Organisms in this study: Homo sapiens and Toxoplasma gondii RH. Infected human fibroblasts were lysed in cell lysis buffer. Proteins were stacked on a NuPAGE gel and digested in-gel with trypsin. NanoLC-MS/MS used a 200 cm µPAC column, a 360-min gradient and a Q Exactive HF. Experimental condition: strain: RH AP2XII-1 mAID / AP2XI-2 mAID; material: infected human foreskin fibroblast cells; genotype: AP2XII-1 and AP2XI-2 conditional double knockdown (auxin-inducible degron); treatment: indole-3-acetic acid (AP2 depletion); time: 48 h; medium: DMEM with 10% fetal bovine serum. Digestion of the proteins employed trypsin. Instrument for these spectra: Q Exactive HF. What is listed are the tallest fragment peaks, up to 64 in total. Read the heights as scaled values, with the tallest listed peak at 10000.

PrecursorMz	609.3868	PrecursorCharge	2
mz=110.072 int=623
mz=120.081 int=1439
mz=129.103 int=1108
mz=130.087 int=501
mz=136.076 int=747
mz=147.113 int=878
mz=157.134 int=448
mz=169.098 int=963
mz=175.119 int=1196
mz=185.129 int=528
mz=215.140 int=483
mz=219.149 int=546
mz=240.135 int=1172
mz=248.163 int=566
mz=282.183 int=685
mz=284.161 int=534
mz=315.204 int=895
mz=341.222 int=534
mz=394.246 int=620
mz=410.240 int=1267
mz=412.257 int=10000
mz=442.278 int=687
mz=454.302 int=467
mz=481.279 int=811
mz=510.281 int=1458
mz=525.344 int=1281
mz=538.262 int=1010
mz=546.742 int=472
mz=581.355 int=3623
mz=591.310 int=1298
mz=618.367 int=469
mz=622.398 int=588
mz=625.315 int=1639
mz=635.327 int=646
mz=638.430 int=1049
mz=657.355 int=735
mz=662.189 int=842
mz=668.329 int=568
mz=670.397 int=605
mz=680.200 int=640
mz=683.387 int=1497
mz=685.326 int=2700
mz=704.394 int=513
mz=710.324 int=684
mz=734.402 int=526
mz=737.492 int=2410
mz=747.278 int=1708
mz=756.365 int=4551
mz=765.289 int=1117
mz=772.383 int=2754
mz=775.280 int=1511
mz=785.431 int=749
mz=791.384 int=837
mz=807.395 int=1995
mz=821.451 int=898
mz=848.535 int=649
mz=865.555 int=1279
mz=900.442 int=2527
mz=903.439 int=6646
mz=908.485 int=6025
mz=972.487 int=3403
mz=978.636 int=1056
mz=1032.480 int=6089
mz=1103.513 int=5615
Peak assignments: {"y1": 147.113, "y3": 315.204, "y4": 412.257, "y5": 525.344, "y6": 638.430, "y7": 737.492, "y8": 865.555, "y9": 978.636, "b2": 169.098, "b3": 240.135, "b5": 481.279, "y1-H2O": 129.103, "y1-NH3": 130.087, "y4-H2O": 394.246, "y8-NH3": 848.535, "internal PAL": 282.183, "internal LQV": 341.222, "internal PALQ": 410.240, "internal LQVI": 454.302, "internal PALQVI": 622.398}
Call: APALQVILPPAK
Confidence in the match: almost certain
Chemical formula: C58H100N14O14 | Calculated monoisotopic mass: 1216.7543 Da | Precursor mass error: +3.9 ppm | Intensity explained: 28% | Backbone bonds with an ion: 9 of 11 | From protein: Transmembrane protein (TGRH88_074880, A0A7J6K351) | Protein positions: 267-278 | Organism: Toxoplasma gondii | Residues whose order the peaks leave open: A1-P2, P10-A11
Probably mixed in: IAEFAFEYAR/2 at m/z 608.81, with y1 175.119, b2 185.129, y4 538.262, y6 756.365, y7 903.439, y8 1032.480, y9 1103.513